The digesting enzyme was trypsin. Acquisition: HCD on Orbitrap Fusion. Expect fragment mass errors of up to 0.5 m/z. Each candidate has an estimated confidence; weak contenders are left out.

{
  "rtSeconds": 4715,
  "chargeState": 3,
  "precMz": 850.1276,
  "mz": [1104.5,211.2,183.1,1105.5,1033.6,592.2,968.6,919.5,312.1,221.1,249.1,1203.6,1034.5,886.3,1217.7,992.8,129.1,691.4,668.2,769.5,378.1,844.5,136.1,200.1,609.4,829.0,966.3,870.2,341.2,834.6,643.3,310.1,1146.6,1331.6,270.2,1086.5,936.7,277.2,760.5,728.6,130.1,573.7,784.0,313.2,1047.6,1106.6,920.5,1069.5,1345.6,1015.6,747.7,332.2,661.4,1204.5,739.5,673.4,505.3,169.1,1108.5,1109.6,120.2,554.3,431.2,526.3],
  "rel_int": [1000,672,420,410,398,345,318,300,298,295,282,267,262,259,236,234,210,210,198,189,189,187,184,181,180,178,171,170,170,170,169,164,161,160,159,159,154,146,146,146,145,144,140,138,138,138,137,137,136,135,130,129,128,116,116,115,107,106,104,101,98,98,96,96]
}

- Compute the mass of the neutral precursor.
  2547.361 Da, found by subtracting 1.00728 from the m/z and multiplying the difference by 3.

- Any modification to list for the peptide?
  No modification to report.

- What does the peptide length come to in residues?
  23 amino acid residues.

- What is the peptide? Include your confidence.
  {"YLTPKSPVFIAQVGQDLVSQTEK": "99%"}

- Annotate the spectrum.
  y4 (505.3); y5 +S (592.2); y6 +V (691.4); y8 +DL (919.5); y9 +Q (1047.6); y10 +G (1104.5); y11 +V (1203.6); y12 +Q (1331.6); b2 +YL (277.2); b3 +T (378.1); b8 (886.3); b9 +F (1033.6); b10 +I (1146.6); b11 +A (1217.7); b11++ (609.4); b12 +Q (1345.6); y1-H2O (129.1); a2 (249.1); imm Y (136.1); y8 M+1 (920.5); b9 M+1 (1034.5); y10 M+1 (1105.5); y11 M+1 (1204.5)

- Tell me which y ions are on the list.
  y4, y5, y6, y8, y9, y10, y11 and y12.

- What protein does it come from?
  G protein-coupled receptor kinase 5 (Grk5, Q8VEB1), residues 109 to 131.

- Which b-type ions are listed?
  b2, b3, b8, b9, b10, b11 and b12.

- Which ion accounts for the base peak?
  m/z 1104.5 is assigned as y10, that is, the last 10 residues (GQDLVSQTEK), charge 1+.